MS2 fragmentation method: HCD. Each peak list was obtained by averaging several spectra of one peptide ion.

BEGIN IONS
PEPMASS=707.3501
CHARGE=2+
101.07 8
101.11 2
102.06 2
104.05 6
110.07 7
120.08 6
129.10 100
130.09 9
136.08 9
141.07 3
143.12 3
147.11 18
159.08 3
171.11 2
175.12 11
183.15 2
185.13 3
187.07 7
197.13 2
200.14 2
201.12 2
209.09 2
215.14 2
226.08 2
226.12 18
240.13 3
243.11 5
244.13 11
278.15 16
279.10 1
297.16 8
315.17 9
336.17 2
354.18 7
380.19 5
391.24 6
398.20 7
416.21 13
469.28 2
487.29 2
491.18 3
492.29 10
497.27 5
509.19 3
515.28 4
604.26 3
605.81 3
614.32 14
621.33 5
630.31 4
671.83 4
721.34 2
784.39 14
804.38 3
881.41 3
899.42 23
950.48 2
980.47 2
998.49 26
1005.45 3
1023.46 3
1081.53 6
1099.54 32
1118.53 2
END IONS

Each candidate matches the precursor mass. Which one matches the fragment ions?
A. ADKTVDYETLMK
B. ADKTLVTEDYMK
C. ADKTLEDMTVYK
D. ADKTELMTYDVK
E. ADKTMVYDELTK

A; ADKTVDYETLMK.

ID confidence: 99%
Assignments: 129.10: y1-H2O, 1099.54: y9, 998.49: y8, 899.42: y7, 147.11: y1, 278.15: y2, 784.39: y6, 614.32: y10^2+, 416.21: b4, 244.13: DK internal, 492.29: y4, 136.08: imm(Y), 130.09: y1-NH3, 315.17: b3, 297.16: b3-H2O, 398.20: b4-H2O, 187.07: b2, 104.05: imm(M), 1081.53: y9-H2O, 391.24: y3, 621.33: y5, 497.27: b5-H2O, 630.31: b6, 515.28: b5, 671.83: y11^2+, 605.81: y10-NH3^2+, 159.08: a2, 1005.45: b9-H2O, 1023.46: b9, 509.19: DYET internal, 881.41: y7-H2O, 201.12: TV internal, 215.14: TL internal, 1118.53: b10-H2O, 102.06: imm(E), 197.13: TL-H2O internal, 980.47: y8-H2O, 101.11: imm(K), 487.29: a5, 279.10: DY internal